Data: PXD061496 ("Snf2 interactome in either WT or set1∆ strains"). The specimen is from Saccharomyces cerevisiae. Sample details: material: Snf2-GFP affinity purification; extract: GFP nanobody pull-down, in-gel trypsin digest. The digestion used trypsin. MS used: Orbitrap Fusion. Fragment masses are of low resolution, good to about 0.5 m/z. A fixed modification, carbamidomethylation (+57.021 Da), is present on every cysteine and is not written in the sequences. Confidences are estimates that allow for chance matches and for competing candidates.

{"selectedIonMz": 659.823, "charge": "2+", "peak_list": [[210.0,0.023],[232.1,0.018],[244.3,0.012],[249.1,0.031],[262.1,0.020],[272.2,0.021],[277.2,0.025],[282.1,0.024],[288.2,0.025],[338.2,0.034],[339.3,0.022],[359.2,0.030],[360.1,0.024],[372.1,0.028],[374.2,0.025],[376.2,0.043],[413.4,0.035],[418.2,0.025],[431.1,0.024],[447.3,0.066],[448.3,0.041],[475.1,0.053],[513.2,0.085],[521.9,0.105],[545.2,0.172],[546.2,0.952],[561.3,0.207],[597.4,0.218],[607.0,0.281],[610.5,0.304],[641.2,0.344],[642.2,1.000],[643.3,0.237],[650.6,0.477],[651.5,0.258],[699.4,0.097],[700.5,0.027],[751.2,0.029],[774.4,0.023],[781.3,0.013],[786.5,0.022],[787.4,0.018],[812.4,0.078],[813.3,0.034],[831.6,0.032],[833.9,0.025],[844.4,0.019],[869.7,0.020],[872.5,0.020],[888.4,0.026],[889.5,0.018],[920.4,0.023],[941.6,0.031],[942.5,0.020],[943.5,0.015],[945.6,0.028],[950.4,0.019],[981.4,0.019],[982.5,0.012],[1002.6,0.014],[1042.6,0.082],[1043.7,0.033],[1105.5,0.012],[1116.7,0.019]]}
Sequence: IYTELDHANSR, 0.99
Modifications: none; Molecular formula: C56H87N17O20; Calculated mass: 1317.6313 Da; Explained intensity: 21%; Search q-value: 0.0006; Protein's organism: Saccharomyces cerevisiae; Precursor neutral mass: 1317.631 Da; Residues whose order the peaks leave open: I1-Y2, D6-H7, S10-R11
Fragment assignments: y2 262.1; b2 277.2; y3-NH3 359.2; y3 376.2; y4 447.3; y9-H2O^2+ or y9-NH3^2+ 513.2; y9^2+ 521.9; prec-H2O^2+ 650.6; y6 699.4; y6 M+1 700.5; y7 812.4; y7 M+1 813.3; b7 872.5; y8 941.6; y8 M+1 942.5; y9 1042.6; y9 M+1 1043.7